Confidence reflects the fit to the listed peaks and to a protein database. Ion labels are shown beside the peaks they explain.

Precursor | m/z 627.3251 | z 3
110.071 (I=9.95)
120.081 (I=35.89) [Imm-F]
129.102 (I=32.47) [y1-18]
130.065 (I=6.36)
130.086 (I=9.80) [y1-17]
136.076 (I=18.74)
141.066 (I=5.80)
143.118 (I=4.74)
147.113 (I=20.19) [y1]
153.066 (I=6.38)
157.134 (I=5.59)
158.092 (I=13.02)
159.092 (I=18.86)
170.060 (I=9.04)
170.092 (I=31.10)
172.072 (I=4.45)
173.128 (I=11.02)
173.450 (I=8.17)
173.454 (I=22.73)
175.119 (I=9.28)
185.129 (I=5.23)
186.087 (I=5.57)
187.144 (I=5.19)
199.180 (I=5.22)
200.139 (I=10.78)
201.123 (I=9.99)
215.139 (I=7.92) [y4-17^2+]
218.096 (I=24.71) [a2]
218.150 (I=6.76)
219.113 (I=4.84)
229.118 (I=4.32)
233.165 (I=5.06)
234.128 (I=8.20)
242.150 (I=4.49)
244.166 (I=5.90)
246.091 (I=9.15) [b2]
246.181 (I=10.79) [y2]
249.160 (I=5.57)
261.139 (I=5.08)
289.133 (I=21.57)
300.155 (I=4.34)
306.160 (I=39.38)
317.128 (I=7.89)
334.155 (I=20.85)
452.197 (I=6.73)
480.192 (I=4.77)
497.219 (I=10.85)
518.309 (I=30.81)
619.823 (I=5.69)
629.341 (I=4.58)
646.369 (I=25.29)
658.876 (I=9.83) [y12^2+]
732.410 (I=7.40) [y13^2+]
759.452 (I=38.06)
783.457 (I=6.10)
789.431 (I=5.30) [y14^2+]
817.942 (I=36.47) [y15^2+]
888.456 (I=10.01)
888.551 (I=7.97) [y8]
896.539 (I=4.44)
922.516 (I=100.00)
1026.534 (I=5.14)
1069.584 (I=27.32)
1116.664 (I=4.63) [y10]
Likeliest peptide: NMGNFAEDIKNLSSIVK
Reliability: very strong
Modifications: none
Molecular formula: C81H134N22O27S
Cleavages seen: 8 of 16
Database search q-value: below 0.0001
Source protein: Flagellar hook-length control protein-like C-terminal domain-containing protein (SMUL_0121, A0AA86AJJ1)
Species: Sulfurospirillum multivorans
Precursor neutral mass: 1878.953 Da
Order not fixed by the main ion series: N1-M2, A6-E7, D8-I9, K10-I15

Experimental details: Species listed for the study: Sulfurospirillum multivorans and Sulfurospirillum cavolei NBRC 109482. Sample conditions: material: cells; extract: crude extract, short SDS gel cleanup. The digesting enzyme was trypsin. Fragment spectra were generated by HCD and measured on Orbitrap Fusion.